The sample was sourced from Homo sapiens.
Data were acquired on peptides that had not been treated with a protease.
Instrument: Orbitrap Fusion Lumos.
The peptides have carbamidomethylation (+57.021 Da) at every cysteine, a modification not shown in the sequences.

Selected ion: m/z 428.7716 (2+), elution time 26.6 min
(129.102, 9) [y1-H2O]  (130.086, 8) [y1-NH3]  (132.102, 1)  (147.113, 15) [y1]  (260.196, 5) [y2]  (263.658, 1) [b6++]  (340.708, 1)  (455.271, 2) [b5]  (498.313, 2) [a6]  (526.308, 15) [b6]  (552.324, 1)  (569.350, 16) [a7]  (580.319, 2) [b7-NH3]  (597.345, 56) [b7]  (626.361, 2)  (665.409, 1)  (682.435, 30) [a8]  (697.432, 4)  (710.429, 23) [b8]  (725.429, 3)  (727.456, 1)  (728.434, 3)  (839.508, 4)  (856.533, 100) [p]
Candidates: {"RLAGGAAIK": 0.99}
Elemental formula: C37H69N13O10 | Monoisotopic mass: 855.5290 Da | Precursor error: -0.5 ppm | Backbone bonds with an ion: 4 of 8 | Source protein: Heterogeneous nuclear ribonucleoprotein D-like (HNRNPDL, O14979) | Protein positions: 68-76 | Precursor neutral mass: 855.529 Da